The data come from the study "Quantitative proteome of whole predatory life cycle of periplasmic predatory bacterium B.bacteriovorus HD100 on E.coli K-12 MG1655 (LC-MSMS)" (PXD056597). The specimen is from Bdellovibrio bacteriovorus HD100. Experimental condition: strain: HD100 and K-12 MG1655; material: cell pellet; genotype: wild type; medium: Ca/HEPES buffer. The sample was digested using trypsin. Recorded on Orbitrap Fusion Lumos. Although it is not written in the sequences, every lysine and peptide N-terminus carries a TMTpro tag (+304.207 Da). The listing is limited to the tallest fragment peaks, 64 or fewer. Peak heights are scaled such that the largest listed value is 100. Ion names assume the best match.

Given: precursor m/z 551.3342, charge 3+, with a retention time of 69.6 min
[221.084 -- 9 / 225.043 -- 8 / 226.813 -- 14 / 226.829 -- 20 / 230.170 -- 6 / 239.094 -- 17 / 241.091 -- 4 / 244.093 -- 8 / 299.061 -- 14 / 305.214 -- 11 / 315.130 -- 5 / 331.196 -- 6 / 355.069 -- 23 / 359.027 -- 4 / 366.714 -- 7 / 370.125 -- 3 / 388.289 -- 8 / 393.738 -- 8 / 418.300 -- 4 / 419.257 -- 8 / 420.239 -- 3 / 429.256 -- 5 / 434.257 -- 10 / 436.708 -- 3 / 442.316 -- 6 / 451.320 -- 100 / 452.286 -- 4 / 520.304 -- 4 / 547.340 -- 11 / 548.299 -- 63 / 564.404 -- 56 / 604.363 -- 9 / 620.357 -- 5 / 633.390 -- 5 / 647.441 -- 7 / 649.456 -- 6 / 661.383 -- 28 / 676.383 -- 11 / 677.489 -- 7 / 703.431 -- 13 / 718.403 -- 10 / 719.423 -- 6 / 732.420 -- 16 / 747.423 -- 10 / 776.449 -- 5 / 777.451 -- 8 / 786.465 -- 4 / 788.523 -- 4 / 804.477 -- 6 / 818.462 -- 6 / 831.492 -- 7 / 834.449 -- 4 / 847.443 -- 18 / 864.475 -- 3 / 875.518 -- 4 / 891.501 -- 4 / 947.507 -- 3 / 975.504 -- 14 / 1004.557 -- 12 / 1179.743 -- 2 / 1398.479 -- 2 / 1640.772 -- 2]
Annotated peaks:
y1 +K	451.320
y2 +L	564.404
y3 +I	677.489
b1 +N	419.257
b2 +E	548.299
b3 +I	661.383
b4 +A	732.420
b5 +D	847.443
b6 +Q	975.504
y4-NH3	788.523
a2	520.304
a3	633.390
a6	947.507
internal DQ	244.093
internal ADQ	315.130
whole tag	305.214
Best match: NEIADQILK
Confidence: 99%
PTMs: only the fixed ones | Precursor neutral mass: 1650.981 Da | Stretches of unproven order: none